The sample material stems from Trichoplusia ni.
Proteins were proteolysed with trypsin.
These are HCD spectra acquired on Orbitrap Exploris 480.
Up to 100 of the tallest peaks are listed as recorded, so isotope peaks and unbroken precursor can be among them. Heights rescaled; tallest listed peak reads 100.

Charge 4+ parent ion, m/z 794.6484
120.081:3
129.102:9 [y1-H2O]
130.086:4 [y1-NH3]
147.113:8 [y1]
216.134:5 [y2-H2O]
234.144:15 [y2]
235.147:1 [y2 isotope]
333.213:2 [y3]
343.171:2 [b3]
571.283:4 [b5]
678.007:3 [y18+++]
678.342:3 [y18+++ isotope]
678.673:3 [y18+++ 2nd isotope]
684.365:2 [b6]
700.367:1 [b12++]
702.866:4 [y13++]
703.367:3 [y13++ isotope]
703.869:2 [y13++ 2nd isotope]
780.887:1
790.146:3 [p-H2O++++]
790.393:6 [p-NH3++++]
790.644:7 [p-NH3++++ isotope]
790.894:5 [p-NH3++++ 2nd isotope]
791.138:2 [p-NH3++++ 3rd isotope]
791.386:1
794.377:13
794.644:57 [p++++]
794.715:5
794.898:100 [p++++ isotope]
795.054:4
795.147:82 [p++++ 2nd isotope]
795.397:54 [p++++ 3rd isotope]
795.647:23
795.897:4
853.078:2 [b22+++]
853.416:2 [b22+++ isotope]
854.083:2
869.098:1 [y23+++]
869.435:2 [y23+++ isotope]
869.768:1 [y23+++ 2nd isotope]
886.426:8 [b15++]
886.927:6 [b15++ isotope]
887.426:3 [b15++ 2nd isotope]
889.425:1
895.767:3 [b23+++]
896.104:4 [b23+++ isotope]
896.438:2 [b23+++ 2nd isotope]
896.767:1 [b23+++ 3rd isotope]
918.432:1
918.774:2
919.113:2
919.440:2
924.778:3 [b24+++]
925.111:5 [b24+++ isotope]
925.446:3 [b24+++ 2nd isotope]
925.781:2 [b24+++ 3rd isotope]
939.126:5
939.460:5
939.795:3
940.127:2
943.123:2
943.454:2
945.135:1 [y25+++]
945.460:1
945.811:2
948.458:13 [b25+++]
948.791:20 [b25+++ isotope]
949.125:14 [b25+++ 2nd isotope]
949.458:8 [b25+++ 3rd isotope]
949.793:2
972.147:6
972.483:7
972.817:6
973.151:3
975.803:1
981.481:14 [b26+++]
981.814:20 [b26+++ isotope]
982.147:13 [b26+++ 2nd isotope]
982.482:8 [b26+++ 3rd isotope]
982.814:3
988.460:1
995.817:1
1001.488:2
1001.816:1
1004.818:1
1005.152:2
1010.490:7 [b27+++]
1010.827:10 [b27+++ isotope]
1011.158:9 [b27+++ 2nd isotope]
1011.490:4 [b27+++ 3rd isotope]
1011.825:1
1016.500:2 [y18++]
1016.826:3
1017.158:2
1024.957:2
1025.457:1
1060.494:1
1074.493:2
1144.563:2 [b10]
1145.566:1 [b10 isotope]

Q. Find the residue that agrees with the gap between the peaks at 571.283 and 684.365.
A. With a residue mass of 113.084, leucine or isoleucine (L/I) matches the gap of 113.082.

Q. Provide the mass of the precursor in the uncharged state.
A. 3174.564 Da [(m/z − 1.00728) × 4].

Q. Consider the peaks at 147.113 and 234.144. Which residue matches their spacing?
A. A residue mass of 87.032, that of serine (S), matches the observed gap of 87.031.

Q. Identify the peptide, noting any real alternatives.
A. RADIDLLSMEVRC(cam)PDAC(cam)VERAVQSAVSK
Confidence in the match: 99%